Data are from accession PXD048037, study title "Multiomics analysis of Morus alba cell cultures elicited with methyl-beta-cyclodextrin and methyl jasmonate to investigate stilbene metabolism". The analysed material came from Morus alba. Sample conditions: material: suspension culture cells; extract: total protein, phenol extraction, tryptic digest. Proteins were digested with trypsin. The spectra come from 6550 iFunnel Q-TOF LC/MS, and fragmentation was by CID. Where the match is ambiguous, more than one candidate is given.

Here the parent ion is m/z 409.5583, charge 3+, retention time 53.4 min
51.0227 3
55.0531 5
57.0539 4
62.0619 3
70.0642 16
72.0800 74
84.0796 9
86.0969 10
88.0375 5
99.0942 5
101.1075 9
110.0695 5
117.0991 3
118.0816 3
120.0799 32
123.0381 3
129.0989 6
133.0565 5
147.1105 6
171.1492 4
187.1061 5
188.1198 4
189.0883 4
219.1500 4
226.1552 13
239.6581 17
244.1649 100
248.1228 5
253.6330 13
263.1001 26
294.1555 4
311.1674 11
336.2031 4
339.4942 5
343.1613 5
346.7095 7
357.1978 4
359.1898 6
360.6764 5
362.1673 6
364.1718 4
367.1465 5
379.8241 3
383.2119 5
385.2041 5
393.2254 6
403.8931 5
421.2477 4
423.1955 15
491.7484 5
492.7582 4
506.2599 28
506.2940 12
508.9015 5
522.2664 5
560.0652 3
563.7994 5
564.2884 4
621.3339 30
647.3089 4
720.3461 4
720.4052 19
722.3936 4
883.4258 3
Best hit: VVHGIDVFDPK selected as M+1 [high]
Molecular formula: C57H88N14O16 | Explained intensity: 73% | Bonds covered: 9 of 10 | Neutral mass: 1225.653 Da (M+1 peak) | Residues whose order the peaks leave open: V2-H3
Peak assignments: {"147.1105": "y1", "244.1649": "y2", "359.1898": "y3", "506.2599": "y4", "253.6330": "y4++", "720.3461": "y6", "360.6764": "y6++", "563.7994": "y10++", "336.2031": "b3", "393.2254": "b4", "621.3339": "b6", "311.1674": "b6++", "720.4052": "b7", "491.7484": "b9++", "226.1552": "y2-H2O", "171.1492": "a2", "263.1001": "internal FD", "294.1555": "internal VHG", "362.1673": "internal DVF", "385.2041": "internal GIDV", "423.1955": "internal HGID", "70.0642": "imm. P", "72.0800": "imm. V", "84.0796": "imm. K-NH3", "86.0969": "imm. L/I", "101.1075": "imm. K", "110.0695": "imm. H", "120.0799": "imm. F"}